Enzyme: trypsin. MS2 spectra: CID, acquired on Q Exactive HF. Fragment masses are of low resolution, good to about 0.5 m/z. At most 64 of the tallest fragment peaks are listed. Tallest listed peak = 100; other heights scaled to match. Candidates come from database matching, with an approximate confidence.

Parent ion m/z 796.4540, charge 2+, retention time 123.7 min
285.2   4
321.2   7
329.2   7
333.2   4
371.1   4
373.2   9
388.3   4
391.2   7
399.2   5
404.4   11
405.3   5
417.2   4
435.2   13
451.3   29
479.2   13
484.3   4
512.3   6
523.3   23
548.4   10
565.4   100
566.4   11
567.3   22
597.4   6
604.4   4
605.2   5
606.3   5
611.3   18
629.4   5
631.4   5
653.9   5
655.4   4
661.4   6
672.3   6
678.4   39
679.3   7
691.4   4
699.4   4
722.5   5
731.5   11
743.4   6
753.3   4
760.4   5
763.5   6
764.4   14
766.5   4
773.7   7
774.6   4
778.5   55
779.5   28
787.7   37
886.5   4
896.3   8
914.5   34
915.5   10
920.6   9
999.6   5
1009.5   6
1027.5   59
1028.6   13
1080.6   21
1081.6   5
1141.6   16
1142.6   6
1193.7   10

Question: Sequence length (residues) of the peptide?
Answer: Residue count: 11.

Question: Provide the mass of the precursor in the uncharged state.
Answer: Computed: 1590.893 Da. Method: (m/z − 1.00728) × 2.

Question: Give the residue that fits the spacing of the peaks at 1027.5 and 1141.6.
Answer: The observed gap, 114.1, agrees with the residue mass of asparagine (N), 114.0.

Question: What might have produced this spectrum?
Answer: DGIILC[+57.0215]ELINK[+304.2071]
Estimated confidence: very high

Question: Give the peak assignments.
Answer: y1+ at 451.3 | y2+ at 565.4 | y3+ at 678.4 | y5+ at 920.6 | y6+ at 1080.6 | y7+ at 1193.7 | y7++ at 597.4 | y8++ at 653.9 | b4+ at 399.2 | b5+ at 512.3 | b6+ at 672.3 | b8+ at 914.5 | b9+ at 1027.5 | b10+ at 1141.6 | y2-NH3+ at 548.4 | y3-NH3+ at 661.4 | b9-H2O+ at 1009.5 | a4+ at 371.1 | a5+ at 484.3 | a8+ at 886.5 | a9+ at 999.6 | parent-H2O++ at 787.7 | y2+ 13C at 566.4 | y3+ 13C at 679.3 | b8+ 13C at 915.5 | b9+ 13C at 1028.6 | y6+ 13C at 1081.6 | b10+ 13C at 1142.6

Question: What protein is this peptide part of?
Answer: Calponin-3 (CNN3, Q15417), residues 54 to 64.

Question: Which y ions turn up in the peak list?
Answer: y1, y2, y3, y5, y6, y7 and y8.

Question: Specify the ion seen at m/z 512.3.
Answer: m/z 512.3: b5+, the first 5 residues (DGIIL), charge 1+.